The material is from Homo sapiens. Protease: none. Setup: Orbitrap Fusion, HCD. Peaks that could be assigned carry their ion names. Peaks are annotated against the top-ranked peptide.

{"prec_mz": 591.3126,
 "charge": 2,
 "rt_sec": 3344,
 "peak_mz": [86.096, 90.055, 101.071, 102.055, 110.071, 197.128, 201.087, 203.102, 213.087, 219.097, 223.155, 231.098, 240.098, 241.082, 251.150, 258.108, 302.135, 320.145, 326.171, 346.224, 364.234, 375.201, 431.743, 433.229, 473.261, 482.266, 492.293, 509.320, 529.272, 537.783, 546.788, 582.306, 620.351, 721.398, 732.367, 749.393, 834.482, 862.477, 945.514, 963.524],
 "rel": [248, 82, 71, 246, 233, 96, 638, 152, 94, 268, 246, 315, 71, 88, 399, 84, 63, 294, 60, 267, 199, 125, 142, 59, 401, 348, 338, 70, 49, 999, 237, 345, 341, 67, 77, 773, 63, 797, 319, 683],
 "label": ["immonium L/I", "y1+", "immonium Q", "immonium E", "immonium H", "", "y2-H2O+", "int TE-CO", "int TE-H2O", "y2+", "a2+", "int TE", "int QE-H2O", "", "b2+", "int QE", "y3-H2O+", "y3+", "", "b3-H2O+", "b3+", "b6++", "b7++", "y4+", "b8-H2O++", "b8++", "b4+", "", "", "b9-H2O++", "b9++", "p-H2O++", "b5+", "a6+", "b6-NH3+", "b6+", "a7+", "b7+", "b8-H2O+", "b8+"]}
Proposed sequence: HLLQQELTEA (high, 99%)
Formula: C51H84N14O18; Monoisotopic mass: 1180.6088 Da; Precursor mass error: +1.6 ppm; Matched intensity: 97%; Bonds covered: 8 of 9; Protein's organism: Homo sapiens; Measured neutral mass: 1180.611 Da; Order not fixed by the main ion series: H1-L2